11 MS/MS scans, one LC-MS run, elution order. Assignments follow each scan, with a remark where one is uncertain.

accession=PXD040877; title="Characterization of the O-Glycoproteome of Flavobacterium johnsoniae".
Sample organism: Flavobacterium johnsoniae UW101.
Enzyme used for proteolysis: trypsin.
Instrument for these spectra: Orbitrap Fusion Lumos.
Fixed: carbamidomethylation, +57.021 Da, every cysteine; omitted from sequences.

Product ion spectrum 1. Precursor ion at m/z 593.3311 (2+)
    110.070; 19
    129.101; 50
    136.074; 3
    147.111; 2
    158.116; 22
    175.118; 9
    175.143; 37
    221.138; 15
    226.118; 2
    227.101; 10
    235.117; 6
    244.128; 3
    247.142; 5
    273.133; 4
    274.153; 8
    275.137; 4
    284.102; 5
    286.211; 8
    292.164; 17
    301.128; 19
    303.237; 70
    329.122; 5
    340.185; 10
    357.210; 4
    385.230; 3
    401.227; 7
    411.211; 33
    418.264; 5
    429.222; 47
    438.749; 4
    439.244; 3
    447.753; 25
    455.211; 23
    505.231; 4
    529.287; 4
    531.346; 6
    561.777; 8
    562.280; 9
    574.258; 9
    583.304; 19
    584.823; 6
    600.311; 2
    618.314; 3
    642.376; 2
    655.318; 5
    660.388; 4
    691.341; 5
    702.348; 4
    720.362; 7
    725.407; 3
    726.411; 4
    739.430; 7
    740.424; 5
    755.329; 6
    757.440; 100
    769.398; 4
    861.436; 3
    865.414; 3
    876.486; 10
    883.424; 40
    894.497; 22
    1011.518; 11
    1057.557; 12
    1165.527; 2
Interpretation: KYHPELDKK[+28.0313]
Estimated confidence: 90%
Backbone bonds with an ion: 8 of 8
From protein: Mg-chelatase subunit ChlI-like protein (Fjoh_4336, A5FBS5)
Taxon: Flavobacterium johnsoniae
Precursor neutral mass: 1184.648 Da
Order not fixed by the main ion series: none
Assigned peaks: 175.143 y1+, 303.237 y2+, 418.264 y3+, 531.346 y4+, 660.388 y5+, 757.440 y6+, 894.497 y7+, 447.753 y7++, 1057.557 y8+, 529.287 y8++, 292.164 b2+, 429.222 b3+, 655.318 b5+, 883.424 b7+, 1011.518 b8+, 158.116 y1-NH3+, 286.211 y2-NH3+, 642.376 y5-H2O+, 739.430 y6-H2O+, 876.486 y7-H2O+, 438.749 y7-H2O++, 439.244 y7-NH3++, 274.153 b2-H2O+, 275.137 b2-NH3+, 411.211 b3-H2O+, 865.414 b7-H2O+, 401.227 a3+, 584.823 parent-NH3++, 227.101 PE internal, 235.117 HP internal, 244.128 DK internal, 273.133 YH-CO internal, 301.128 YH internal, 340.185 PEL internal, 357.210 LDK internal, 455.211 PELD internal, 583.304 PELDK internal, 110.070 imm(H), 136.074 imm(Y)

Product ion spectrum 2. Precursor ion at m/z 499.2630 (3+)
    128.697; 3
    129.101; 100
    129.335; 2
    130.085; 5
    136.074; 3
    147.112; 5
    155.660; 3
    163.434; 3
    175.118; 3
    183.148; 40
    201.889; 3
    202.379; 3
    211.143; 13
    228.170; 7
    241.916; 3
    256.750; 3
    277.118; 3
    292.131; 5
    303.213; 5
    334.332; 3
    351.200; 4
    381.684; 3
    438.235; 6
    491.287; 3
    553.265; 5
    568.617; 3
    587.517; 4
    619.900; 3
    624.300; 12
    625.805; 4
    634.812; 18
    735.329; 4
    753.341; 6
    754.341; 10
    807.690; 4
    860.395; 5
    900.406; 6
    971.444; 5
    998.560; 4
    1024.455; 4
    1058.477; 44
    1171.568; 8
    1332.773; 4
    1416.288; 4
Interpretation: VKPISAFEADM[+31.9898]KK
Estimated confidence: 90%
Backbone bonds with an ion: 10 of 12
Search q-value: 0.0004
From protein: Amino acid permease-associated region (Fjoh_1930, A5FIK7)
Taxon: Flavobacterium johnsoniae
Precursor neutral mass: 1494.767 Da
Order not fixed by the main ion series: V1-K2, M11-K12
Assigned peaks: 147.112 y1+, 438.235 y3+, 553.265 y4+, 624.300 y5+, 753.341 y6+, 900.406 y7+, 971.444 y8+, 1058.477 y9+, 1171.568 y10+, 634.812 y11++, 228.170 b2+, 129.101 y1-H2O+, 130.085 y1-NH3+, 735.329 y6-H2O+, 625.805 y11-H2O++, 211.143 b2-NH3+

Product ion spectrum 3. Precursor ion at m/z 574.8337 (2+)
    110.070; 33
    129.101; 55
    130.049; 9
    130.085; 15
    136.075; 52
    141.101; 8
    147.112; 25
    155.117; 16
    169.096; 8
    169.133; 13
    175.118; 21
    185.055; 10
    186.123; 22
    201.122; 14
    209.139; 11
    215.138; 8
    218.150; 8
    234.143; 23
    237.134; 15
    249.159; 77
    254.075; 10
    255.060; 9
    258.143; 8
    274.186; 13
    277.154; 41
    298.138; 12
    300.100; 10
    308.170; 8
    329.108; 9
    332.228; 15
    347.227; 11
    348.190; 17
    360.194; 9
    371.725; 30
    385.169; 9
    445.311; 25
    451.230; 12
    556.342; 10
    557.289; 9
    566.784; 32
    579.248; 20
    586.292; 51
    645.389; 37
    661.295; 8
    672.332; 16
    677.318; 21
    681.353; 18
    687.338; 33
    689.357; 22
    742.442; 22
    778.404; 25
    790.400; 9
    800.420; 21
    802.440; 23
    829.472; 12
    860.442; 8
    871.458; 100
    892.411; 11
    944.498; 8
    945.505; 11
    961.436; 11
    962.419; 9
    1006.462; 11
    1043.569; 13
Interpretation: not identified
Precursor neutral mass: 1147.653 Da

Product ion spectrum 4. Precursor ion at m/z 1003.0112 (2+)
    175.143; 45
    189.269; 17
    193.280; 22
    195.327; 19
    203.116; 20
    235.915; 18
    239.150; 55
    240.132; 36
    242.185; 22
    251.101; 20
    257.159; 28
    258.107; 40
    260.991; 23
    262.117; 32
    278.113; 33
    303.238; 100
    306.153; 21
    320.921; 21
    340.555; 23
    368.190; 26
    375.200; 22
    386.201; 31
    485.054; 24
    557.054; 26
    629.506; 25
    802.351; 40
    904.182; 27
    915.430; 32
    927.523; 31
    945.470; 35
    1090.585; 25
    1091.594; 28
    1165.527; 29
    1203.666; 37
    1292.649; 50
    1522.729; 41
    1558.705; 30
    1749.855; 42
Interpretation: KQETEADLYSYNFLKK[+28.0313]
Estimated confidence: 25%
Other candidates: KQETEADLYSYNFLK[+28.0313]K, 15%
The doubt is over which residue is modified.
Precursor neutral mass: 2004.008 Da
Assigned peaks, assuming the first: 175.143 y1+, 303.238 y2+, 927.523 y7+, 1090.585 y8+, 1203.666 y9+, 257.159 b2+, 386.201 b3+, 802.351 b7+, 915.430 b8+, 1165.527 b10+, 239.150 b2-H2O+, 240.132 b2-NH3+, 368.190 b3-H2O+, 242.185 LK internal, 251.101 YS internal, 258.107 QE internal, 262.117 NF internal, 278.113 YN internal, 375.200 NFL internal, 1091.594 y8+ M+1

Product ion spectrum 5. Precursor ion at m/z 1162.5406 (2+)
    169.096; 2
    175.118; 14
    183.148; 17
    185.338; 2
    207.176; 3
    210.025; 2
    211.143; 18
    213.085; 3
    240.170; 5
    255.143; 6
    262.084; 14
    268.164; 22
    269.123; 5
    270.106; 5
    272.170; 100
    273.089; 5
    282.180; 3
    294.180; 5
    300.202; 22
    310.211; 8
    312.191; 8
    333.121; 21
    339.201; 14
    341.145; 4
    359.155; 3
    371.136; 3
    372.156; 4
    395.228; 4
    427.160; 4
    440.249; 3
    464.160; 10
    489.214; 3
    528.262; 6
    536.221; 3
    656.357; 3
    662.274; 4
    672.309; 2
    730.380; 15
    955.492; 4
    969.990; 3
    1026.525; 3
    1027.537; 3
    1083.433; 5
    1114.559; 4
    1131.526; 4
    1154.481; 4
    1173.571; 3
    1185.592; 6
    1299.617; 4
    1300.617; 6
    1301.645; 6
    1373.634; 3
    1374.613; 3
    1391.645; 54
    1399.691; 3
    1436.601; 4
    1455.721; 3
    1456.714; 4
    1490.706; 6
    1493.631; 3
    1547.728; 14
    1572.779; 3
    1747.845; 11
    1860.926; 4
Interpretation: M[+15.9949]NAMISLGVPYSAQDVE[+14.0157]NAQR
Estimated confidence: 85%
Backbone bonds with an ion: 10 of 20
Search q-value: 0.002
From protein: cytochrome-c oxidase (Fjoh_2537, A5FGW0)
Taxon: Flavobacterium johnsoniae
Precursor neutral mass: 2323.067 Da
Order not fixed by the main ion series: M1-N2, S6-L7, P10-Y11, S12-D15, V16-Q20
Assigned peaks: 175.118 y1+, 730.380 y6+, 1131.526 y10+, 1391.645 y12+, 1490.706 y13+, 1547.728 y14+, 1747.845 y16+, 1860.926 y17+, 262.084 b2+, 333.121 b3+, 464.160 b4+, 1373.634 y12-H2O+, 1374.613 y12-NH3+, 269.123 b3-CH4SO+, 662.274 PYSAQD internal

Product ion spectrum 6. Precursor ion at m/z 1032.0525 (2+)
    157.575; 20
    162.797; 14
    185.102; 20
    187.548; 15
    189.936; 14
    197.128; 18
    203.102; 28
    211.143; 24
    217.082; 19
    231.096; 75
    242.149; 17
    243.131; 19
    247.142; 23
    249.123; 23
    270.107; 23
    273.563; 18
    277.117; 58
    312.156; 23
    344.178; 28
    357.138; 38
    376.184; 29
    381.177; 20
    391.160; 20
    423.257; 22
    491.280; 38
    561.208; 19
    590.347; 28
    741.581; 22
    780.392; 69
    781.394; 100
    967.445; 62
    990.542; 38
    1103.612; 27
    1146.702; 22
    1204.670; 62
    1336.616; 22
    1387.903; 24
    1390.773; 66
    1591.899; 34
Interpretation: TEIESLSVTLLAESVKSEK
Estimated confidence: 90%
Backbone bonds with an ion: 7 of 18
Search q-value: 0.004
From protein: Lipid/polyisoprenoid-binding YceI-like domain-containing protein (Fjoh_1780, A5FJ04)
Taxon: Flavobacterium johnsoniae
Precursor neutral mass: 2062.090 Da
Cleavage: one end was not made by the enzyme
Order not fixed by the main ion series: T1-E2, E4-L6, S7-V8, T9-L10, L11-S14, K16-K19
Assigned peaks: 491.280 y4+, 590.347 y5+, 990.542 y9+, 1204.670 y11+, 1390.773 y13+, 231.096 b2+, 344.178 b3+, 203.102 a2+

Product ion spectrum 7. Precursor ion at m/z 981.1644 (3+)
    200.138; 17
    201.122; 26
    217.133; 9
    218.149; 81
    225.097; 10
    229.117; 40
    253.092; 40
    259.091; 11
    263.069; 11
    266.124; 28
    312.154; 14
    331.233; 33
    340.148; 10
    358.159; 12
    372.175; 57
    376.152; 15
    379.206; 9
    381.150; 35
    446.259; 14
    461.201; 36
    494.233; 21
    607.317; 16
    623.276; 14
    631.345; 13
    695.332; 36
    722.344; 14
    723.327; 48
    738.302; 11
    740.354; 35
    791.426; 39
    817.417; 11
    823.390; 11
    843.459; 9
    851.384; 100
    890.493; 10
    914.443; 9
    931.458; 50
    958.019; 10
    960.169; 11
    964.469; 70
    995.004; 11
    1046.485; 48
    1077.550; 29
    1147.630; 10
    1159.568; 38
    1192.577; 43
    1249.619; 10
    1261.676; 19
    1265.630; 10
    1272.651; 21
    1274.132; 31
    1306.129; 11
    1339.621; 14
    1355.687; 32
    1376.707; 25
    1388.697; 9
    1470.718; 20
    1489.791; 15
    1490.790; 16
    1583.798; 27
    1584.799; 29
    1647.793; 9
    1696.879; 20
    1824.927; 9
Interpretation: no confident match
Precursor neutral mass: 2940.471 Da

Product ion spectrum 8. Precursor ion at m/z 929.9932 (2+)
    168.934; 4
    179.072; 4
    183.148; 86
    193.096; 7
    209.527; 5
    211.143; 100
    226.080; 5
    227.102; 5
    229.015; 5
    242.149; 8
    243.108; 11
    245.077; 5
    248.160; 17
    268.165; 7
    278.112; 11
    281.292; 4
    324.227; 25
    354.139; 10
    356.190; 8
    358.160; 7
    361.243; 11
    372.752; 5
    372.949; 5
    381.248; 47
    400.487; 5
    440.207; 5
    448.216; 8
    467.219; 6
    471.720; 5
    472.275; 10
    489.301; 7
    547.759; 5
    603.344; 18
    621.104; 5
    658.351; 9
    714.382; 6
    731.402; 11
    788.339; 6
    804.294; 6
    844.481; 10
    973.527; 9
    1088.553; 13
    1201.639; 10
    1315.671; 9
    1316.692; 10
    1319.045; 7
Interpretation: [+26.0157]-LALGYNLDELQNQITK
Estimated confidence: 90%
Backbone bonds with an ion: 13 of 15
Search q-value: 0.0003
From protein: Carbamoyl-phosphate synthase, large subunit (carB, A5FNT7)
Taxon: Flavobacterium johnsoniae
Precursor neutral mass: 1857.972 Da
Order not fixed by the main ion series: L1-A2, T15-K16
Assigned peaks: 248.160 y2+, 361.243 y3+, 489.301 y4+, 603.344 y5+, 731.402 y6+, 844.481 y7+, 973.527 y8+, 1088.553 y9+, 1201.639 y10+, 1315.671 y11+, 211.143 b2+, 324.227 b3+, 381.248 b4+, 658.351 b6+, 472.275 y4-NH3+, 714.382 y6-NH3+, 183.148 a2+, 242.149 LQ internal, 243.108 QN internal, 245.077 DE internal, 278.112 YN internal, 356.190 LQN internal, 358.160 LDE internal, 448.216 LGYN internal

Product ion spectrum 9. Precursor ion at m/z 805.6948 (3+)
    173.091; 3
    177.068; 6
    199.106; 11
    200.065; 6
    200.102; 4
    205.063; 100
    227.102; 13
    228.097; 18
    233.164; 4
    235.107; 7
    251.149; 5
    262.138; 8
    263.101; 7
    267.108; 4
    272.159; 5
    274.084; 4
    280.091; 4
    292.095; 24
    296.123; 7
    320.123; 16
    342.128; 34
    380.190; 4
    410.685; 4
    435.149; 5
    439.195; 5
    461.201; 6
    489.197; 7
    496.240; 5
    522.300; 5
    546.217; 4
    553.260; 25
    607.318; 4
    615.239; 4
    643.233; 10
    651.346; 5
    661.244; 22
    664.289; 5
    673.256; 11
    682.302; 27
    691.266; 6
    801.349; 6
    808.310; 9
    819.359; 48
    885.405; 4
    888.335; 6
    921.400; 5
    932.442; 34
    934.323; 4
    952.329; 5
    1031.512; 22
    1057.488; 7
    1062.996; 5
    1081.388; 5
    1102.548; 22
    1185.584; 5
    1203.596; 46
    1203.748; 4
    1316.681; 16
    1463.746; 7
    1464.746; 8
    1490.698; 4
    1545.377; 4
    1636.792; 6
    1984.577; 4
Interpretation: M[+15.9949]GSPEDFGN[+0.9840]FITAVIHEGSFDK
Estimated confidence: 95%
Backbone bonds with an ion: 13 of 21
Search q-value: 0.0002
From protein: L-glutamate gamma-semialdehyde dehydrogenase (Fjoh_1753, A5FJ30)
Taxon: Flavobacterium johnsoniae
Precursor neutral mass: 2414.063 Da
Order not fixed by the main ion series: M1-G2, P4-N9, S19-F20, D21-K22
Assigned peaks: 262.138 y2+, 496.240 y4+, 553.260 y5+, 682.302 y6+, 819.359 y7+, 932.442 y8+, 1031.512 y9+, 1102.548 y10+, 1203.596 y11+, 1316.681 y12+, 1463.746 y13+, 205.063 b2+, 292.095 b3+, 952.329 b9+, 664.289 y6-H2O+, 801.349 y7-H2O+, 1185.584 y11-H2O+, 228.097 b3-CH4SO+, 274.084 b3-H2O+, 888.335 b9-CH4SO+, 934.323 b9-H2O+, 1081.388 b10-H2O+, 177.068 a2+, 173.091 TA internal, 199.106 PE-CO internal, 227.102 PE internal, 235.107 SF internal, 251.149 IH internal, 263.101 DF internal, 267.108 HE internal, 272.159 TAV internal, 320.123 DFG internal, 342.128 PED internal, 380.190 IHE internal, 435.149 DFGN[+0.9840] internal, 489.197 PEDF internal, 546.217 PEDFG internal, 661.244 PEDFGN[+0.9840] internal, 1464.746 y13+ M+1

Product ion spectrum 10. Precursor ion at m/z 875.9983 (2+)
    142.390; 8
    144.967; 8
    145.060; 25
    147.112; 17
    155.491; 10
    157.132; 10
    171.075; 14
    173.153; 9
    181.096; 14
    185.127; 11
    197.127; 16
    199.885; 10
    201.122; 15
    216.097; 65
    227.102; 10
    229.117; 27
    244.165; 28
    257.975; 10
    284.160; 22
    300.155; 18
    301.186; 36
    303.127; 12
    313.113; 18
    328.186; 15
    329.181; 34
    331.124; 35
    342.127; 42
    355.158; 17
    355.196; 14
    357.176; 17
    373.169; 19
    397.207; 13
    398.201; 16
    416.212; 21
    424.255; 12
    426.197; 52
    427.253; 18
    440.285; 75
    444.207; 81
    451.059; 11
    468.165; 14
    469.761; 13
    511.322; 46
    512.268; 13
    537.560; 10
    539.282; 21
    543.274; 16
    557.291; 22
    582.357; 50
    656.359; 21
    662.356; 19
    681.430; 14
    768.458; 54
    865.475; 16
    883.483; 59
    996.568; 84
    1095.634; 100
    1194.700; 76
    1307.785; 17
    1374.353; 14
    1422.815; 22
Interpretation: SGAIDIVVIDSVAALT[-18.0106]PK
Estimated confidence: 85%
Backbone bonds with an ion: 15 of 17
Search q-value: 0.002
From protein: Protein RecA (recA, A5FLA2)
Taxon: Flavobacterium johnsoniae
Precursor neutral mass: 1749.982 Da
Order not fixed by the main ion series: S1-G2, L15-T16
Assigned peaks: 147.112 y1+, 244.165 y2+, 440.285 y4+, 511.322 y5+, 582.357 y6+, 681.430 y7+, 768.458 y8+, 883.483 y9+, 996.568 y10+, 1095.634 y11+, 1194.700 y12+, 1307.785 y13+, 1422.815 y14+, 145.060 b2+, 216.097 b3+, 329.181 b4+, 444.207 b5+, 557.291 b6+, 656.359 b7+, 865.475 y9-H2O+, 426.197 b5-H2O+, 539.282 b6-H2O+, 301.186 a4+, 416.212 a5+, 157.132 AI-CO internal, 181.096 T[-18.0106]P internal, 185.127 AI internal, 197.127 LT[-18.0106] internal, 201.122 ID-CO internal, 229.117 ID internal, 300.155 AID internal, 328.186 DIV internal, 357.176 GAID internal, 373.169 DSVA internal, 427.253 DIVV internal

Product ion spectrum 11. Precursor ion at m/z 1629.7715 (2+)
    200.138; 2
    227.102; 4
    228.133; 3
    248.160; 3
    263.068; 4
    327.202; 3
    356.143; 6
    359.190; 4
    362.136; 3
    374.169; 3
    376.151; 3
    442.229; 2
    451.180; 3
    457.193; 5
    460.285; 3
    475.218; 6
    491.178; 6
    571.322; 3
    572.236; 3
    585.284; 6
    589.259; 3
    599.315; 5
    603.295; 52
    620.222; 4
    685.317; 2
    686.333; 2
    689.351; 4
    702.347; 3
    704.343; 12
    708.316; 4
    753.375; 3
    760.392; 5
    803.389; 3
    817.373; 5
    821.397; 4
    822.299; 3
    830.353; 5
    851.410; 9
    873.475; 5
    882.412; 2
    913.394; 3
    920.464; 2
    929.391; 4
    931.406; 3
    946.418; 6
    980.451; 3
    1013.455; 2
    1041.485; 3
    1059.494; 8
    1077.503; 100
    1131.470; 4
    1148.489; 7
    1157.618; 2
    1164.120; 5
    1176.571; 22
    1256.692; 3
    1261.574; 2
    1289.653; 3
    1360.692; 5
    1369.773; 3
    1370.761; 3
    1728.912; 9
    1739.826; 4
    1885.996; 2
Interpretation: NLVDM[+15.9949]LDEMAITGVDTYAIVPEFTPEETK isolated at M+1
Estimated confidence: 99%
Backbone bonds with an ion: 19 of 28
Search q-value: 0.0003
From protein: Biopolymer transporter ExbD (Fjoh_0491, A5FMP2)
Taxon: Flavobacterium johnsoniae
Precursor neutral mass: 3257.528 Da (M+1 peak)
Order not fixed by the main ion series: N1-L2, M9-A10, T12-V14, D15-Y17, P25-E27, T28-K29
Assigned peaks: 248.160 y2+, 603.295 y5+, 704.343 y6+, 851.410 y7+, 980.451 y8+, 1077.503 y9+, 1176.571 y10+, 1289.653 y11+, 1360.692 y12+, 1739.826 y15+, 228.133 b2+, 327.202 b3+, 442.229 b4+, 589.259 b5+, 702.347 b6+, 817.373 b7+, 946.418 b8+, 1148.489 b10+, 1261.574 b11+, 359.190 y3-H2O+, 585.284 y5-H2O+, 686.333 y6-H2O+, 1059.494 y9-H2O+, 572.236 b5-NH3+, 685.317 b6-NH3+, 753.375 b7-CH4SO+, 882.412 b8-CH4SO+, 929.391 b8-NH3+, 1013.455 b9-CH4SO+, 1131.470 b10-NH3+, 200.138 a2+, 227.102 PE internal, 263.068 DM[+15.9949] internal, 356.143 PEE internal, 362.136 VDM[+15.9949] internal, 374.169 PEF internal, 376.151 DM[+15.9949]L internal, 451.180 DTYA internal, 457.193 TPEE internal, 475.218 LVDM[+15.9949] internal, 491.178 DM[+15.9949]LD internal